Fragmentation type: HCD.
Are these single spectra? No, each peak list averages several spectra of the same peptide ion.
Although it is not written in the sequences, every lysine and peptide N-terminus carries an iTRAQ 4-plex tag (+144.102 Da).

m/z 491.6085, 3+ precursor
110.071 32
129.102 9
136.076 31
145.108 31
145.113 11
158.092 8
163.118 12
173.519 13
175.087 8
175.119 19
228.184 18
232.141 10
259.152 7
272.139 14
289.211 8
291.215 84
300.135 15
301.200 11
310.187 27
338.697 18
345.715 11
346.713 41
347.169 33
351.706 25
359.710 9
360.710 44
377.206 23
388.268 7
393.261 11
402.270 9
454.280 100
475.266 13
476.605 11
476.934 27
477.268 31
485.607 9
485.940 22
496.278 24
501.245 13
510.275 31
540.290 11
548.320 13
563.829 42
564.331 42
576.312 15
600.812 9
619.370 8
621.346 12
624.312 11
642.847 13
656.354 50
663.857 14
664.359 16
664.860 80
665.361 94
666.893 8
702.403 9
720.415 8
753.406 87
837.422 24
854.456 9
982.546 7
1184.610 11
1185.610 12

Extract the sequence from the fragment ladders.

Charge 3+ and m/z 491.6085 put the neutral mass of the precursor at 1471.804 Da.

From the C-terminus, the y series, with water plus one proton (19.018) as its origin:
y1 291.215: +272.197 = K(+144.10)
y2 454.280: +163.065 = Y
y? 656.354: +202.074 = possibly A + M, or C + V, or D + S (order not shown)
y? 753.406: +97.052 = P
y? 854.456: +101.050 = T
Subtract the last y ion from the whole peptide (MH+): 618.35 = a stretch of undetermined residues

We read the b series from the N-terminus, starting from a proton (1.007):
b1 232.141: +231.134 = S with the terminal +144.10
b2 347.169: +115.028 = D
b3 619.370: +272.201 = K(+144.10)
b4 720.415: +101.045 = T

So far the sequence reads SDKTP<gap 202.074>YK, with masses in place of the unread parts.

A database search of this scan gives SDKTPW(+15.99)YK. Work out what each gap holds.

- W(+15.99): calculated 202.074, observed 202.074
The whole peptide comes to 1471.804 Da, against 1471.804 measured.

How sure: confident
Explained peaks:
  136.076 imm Y
  145.108 tag ion
  232.141 b1+
  272.139 internal-PW(+15.99)-CO
  291.215 y1+
  300.135 internal-PW(+15.99)
  310.187 b3++
  347.169 b2+
  351.706 b4-H2O++
  360.710 b4++
  377.206 y4++
  454.280 y2+
  485.607 precursor-H2O+++
  510.275 b6++
  563.829 y6++
  564.331 y6++ M+1
  619.370 b3+
  621.346 y7++
  656.354 y3+
  702.403 b4-H2O+
  720.415 b4+
  753.406 y4+
  837.422 y5-NH3+
  854.456 y5+